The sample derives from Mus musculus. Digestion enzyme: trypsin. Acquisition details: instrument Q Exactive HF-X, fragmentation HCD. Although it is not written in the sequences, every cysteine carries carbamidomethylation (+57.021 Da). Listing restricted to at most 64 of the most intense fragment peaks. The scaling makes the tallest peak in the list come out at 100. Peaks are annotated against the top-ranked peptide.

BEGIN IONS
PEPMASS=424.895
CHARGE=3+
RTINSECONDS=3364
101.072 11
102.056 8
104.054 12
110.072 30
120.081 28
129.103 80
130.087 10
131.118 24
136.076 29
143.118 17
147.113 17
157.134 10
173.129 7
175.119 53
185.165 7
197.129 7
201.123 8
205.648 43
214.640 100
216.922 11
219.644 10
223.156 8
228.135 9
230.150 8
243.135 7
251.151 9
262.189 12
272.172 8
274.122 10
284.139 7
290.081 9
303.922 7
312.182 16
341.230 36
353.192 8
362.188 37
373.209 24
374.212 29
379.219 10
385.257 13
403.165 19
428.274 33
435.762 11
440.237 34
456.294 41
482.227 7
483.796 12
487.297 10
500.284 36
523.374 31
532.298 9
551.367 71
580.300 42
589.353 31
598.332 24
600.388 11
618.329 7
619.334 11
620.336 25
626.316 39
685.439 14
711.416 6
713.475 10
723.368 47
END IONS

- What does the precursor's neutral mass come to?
  1271.663 Da = 3 × (m/z − 1.00728).

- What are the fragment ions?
  - 175.119: y1+ +R
- 428.274: y3+ +PR
- 214.640: y3++
- 379.219: y6++ +LTD
- 435.762: y7++ +L
- 500.284: y8++ +E
- 580.300: y9++ +C
- 274.122: b2+ +LC
- 403.165: b3+ +E
- 102.056: immonium E

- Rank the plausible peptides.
  LCELLTDPRR
Chance of being right: 99%
Probable co-eluting peptide: LRAPLPWQHR (3+, m/z 425.25): b3+ 341.230, y3+ 440.237, b5+ 551.367, y4+ 626.316, y5+ 723.368